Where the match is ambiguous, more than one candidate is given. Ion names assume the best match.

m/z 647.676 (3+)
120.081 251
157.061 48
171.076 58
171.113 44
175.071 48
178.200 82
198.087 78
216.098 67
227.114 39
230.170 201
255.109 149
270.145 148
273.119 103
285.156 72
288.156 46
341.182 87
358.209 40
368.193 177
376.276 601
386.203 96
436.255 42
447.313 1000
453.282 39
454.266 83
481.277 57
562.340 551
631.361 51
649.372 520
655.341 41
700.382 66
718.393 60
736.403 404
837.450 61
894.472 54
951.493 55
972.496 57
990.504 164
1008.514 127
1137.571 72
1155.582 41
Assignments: 447.313 [y2] | 376.276 [y1] | 562.340 [y3] | 649.372 [y4] | 736.403 [y5] | 120.081 [immonium F] | 230.170 [whole tag] | 368.193 [b4-H2O] | 990.504 [y9-H2O] | 255.109 [internal GNT-H2O] | 270.145 [internal ISS-H2O] | 1008.514 [y9] | 273.119 [internal GNT] | 386.203 [b4] | 198.087 [internal NT-H2O] | 1137.571 [y10-H2O] | 285.156 [b3] | 216.098 [internal NT] | 837.450 [y6] | 718.393 [y5-H2O] | 481.277 [b5-H2O] | 951.493 [y8] | 894.472 [y7] | 631.361 [y4-H2O] | 157.061 [internal SS-H2O] | 175.071 [internal SS] | 288.156 [internal ISS] | 171.113 [b2] | 655.341 [b7-H2O] | 1155.582 [y10] | 358.209 [a4]
Rank 1: LGNTISSLFGGGTSSDAK(tmt)
Probability: 99%
Monoisotopic mass: 1940.0054 Da | Bonds covered: 13 of 17 | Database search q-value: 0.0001 | Measured neutral mass: 1940.006 Da | Residues whose order the peaks leave open: L1-G2, I5-L8

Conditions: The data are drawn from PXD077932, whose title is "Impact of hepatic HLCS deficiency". Sample species: Mus musculus. Conditions of this sample: run type: fraction series; material: liver; genotype: Hlcs floxed; time: 24 h fasted; tmt mix: eGFP-injected control and iCre-injected Hlcs liver knockout; fraction: 8. The protein sample was treated with trypsin for digestion. Mass spectrometer Orbitrap Fusion Lumos, fragmentation HCD.